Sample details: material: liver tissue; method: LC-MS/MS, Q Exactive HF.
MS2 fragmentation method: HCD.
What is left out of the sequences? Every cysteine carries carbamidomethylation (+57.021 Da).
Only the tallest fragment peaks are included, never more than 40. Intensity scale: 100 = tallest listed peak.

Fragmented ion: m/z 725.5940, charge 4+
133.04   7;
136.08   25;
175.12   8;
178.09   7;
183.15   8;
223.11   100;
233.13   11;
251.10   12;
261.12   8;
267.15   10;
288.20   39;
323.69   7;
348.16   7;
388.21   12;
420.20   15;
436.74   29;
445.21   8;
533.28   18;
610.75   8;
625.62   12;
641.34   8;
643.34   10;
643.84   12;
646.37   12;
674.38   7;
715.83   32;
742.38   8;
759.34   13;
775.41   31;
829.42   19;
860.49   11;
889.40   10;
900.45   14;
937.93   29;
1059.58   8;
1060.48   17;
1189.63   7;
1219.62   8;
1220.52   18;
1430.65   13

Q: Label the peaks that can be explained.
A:
175.12 y1
288.20 y2
641.34 y5
742.38 y6
829.42 y7
900.45 y8
1060.48 y9
1220.52 y10
445.21 y11^3+
1430.65 y12
715.83 y12^2+
759.34 y13^2+
889.40 y15^2+
937.93 y16^2+
625.62 y16^3+
251.10 b2
348.16 b3
1219.62 b12
223.11 a2
233.13 int. YP-28
261.12 int. YP
420.20 int. PGAGH
533.28 int. PGAGHL
133.04 immonium C(cam)
136.08 immonium Y

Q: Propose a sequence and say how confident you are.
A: SYPGAGHLIEPPYSPLCCASTTHDLR (near certain, 99%)

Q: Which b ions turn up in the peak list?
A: b2, b3 and b12.

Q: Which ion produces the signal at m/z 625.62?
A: It is y16^3+ at m/z 625.62: the last 16 residues (PPYSPLCCASTTHDLR), charge 3+.

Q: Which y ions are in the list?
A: y1, y2, y5, y6, y7, y8, y9, y10, y11, y12, y13, y15 and y16.